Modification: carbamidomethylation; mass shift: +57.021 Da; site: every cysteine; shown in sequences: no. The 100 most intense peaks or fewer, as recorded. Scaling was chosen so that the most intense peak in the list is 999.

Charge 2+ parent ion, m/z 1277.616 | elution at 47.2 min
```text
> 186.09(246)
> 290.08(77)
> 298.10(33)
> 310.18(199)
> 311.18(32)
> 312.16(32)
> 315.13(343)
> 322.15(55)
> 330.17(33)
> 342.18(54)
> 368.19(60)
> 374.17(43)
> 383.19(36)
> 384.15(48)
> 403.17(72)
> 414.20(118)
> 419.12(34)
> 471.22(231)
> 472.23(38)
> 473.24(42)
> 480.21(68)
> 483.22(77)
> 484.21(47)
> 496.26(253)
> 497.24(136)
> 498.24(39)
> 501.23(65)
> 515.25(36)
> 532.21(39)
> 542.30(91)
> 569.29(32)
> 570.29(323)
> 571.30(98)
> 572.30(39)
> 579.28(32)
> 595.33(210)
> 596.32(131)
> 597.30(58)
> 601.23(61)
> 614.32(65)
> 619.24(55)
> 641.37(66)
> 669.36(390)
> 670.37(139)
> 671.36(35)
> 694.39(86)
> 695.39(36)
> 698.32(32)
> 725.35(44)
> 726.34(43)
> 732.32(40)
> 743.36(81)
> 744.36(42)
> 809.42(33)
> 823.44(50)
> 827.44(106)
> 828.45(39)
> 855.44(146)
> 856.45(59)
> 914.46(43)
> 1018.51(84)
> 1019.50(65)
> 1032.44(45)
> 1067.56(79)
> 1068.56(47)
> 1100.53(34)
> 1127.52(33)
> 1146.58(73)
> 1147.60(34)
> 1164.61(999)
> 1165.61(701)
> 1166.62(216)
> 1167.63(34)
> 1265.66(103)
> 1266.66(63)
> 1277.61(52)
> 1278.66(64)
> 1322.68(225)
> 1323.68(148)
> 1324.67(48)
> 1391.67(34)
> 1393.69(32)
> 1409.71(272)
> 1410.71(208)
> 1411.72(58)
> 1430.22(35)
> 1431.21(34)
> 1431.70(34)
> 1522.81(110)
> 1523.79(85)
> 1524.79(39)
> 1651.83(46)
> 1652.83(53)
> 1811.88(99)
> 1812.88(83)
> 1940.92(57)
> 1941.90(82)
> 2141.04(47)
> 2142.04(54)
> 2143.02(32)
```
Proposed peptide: NAEVSLECELSGTPPFEVVWYK (0.99)
Modifications: only the fixed ones
Formula: C116H172N26O37S
Share of listed intensity explained: 78%
Cleavages seen: 18 of 21
Peak annotations: y2 310.18; y3 496.26; y4 595.33; y5 694.39; y6 823.44; y8 1067.56; y9 1164.61; y10 1265.66; y11 1322.68; y12 1409.71; y13 1522.81; y14 1651.83; y15 1811.88; y16 1940.92; y18 2141.04; b2 186.09; b3 315.13; b4 414.20; b5 501.23; b6 614.32; b7 743.36; b9 1032.44; y9-NH3 1147.60; y17-H2O++ 1018.51; b3-NH3 298.10; b5-H2O 483.22; b5-NH3 484.21; b7-H2O 725.35; b10-H2O 1127.52; b18-H2O 1941.90; a5 473.24; p++ 1277.61; internal-EC 290.08; internal-SLE-H2O 312.16; internal-SLE 330.17; internal-PPF 342.18; internal-PFE 374.17; internal-LEC 403.17; internal-ECE 419.12; internal-PPFE 471.22; internal-LECE 532.21; internal-PPFEV 570.29; internal-PPFEVV 669.36; y2 isotope 311.18; internal-PPFE isotope 472.23; internal-PPFEV isotope 571.30; internal-PPFEV 2nd isotope 572.30; internal-PPFEVV isotope 670.37; y5 isotope 695.39; b7 isotope 744.36; y8 isotope 1068.56; y9 isotope 1165.61; y9 2nd isotope 1166.62; y9 3rd isotope 1167.63; y10 isotope 1266.66; y11 isotope 1323.68; y11 2nd isotope 1324.67; y12 isotope 1410.71; y12 2nd isotope 1411.72; y14 isotope 1652.83; y15 isotope 1812.88; y18 isotope 2142.04

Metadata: The sample material stems from Sus scrofa domesticus. Decellularized porcine heart extracellular matrix (HEM) hydrogel, used as a scaffold for engineered human cardiac tissues, was profiled by bottom-up proteomics. The design tests reproducibility across production batches from one donor (A#1–A#3) and across different donor hearts (A, B, C). Recorded for this sample: material: decellularized heart extracellular matrix hydrogel. Digestion of the proteins employed trypsin. Recorded with HCD fragmentation (instrument: Q Exactive HF).